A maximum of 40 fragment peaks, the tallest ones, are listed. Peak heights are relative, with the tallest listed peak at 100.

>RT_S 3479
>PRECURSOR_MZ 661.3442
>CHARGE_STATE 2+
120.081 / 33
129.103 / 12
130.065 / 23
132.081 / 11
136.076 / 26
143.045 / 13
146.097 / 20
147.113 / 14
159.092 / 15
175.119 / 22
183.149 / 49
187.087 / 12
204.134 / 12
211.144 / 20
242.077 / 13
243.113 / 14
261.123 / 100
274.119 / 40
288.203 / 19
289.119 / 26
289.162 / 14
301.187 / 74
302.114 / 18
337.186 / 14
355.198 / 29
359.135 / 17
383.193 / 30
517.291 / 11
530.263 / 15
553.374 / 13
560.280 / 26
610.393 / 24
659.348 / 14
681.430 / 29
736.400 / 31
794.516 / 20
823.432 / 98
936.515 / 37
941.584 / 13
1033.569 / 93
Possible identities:
1. [Delta:H(2)C(2)]-DFPLSGYVELR (0.85)
2. something else (0.15)
Calculated mass: 1320.6714 Da
Bond coverage: 6 of 10
Organism: Homo sapiens
Order not fixed by the main ion series: D1-F2, G6-E9
What each peak is:
261.123	a2
823.432	y7
1033.569	y9
183.149	internal-PL-CO
936.515	y8
120.081	F immonium
736.400	y6
355.198	internal-PLSG
136.076	Y immonium
289.119	b2
175.119	y1
211.144	internal-PL
288.203	y2
517.291	y9^2

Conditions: The material is from Homo sapiens. Sample details: strain: HEK293T; material: cells; treatment: bait: NME4. Digestion was done with trypsin. Mass spectrometer Q Exactive HF, fragmentation HCD.